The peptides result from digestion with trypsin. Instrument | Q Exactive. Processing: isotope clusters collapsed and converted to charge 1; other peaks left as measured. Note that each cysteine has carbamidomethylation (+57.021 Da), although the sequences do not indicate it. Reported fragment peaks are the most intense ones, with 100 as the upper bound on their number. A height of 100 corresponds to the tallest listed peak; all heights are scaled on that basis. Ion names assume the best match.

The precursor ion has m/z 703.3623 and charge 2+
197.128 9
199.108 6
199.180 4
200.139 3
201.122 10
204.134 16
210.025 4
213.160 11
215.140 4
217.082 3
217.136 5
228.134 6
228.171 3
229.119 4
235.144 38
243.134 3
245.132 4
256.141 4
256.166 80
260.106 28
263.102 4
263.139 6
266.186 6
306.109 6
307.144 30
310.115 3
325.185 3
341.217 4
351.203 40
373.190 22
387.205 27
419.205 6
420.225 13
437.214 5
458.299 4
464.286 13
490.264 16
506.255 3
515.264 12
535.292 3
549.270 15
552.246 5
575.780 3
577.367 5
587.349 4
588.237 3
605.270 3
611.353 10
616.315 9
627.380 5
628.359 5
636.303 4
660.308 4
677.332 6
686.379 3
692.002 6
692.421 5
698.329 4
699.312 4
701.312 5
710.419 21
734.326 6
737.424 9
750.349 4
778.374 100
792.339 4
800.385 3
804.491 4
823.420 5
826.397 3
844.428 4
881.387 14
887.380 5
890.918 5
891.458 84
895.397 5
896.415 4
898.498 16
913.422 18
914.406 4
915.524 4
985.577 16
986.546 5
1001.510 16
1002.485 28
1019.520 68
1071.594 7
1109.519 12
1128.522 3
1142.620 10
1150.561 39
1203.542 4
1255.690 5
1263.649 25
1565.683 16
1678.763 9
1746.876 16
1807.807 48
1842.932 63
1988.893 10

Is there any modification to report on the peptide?
Yes, the peptide bears carbamylation on the N-terminus.

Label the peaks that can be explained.
y2 +CK 307.144
y3 +L 420.225
y4 +E 549.270
y5 +Q 677.332
y6 +T 778.374
y7 +I 891.458
y8 +Q 1019.520
y9 +M 1150.561
y9^2 575.780
y10 +L 1263.649
b2 +(carb)-VL 256.166
b3 +M 387.205
b4 +Q 515.264
b5 +I 628.359
y5-NH3 660.308
y8-H2O 1001.510
y8-NH3 1002.485
a2 228.171
internal-IT-H2O 197.128
internal-IT 215.140
internal-LM-CO 217.136
internal-EL 243.134
internal-LM 245.132
internal-MQ 260.106
internal-LMQ 373.190

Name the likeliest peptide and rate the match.
(carb)-VLMQITQELCK (good)

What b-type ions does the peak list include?
b2, b3, b4 and b5.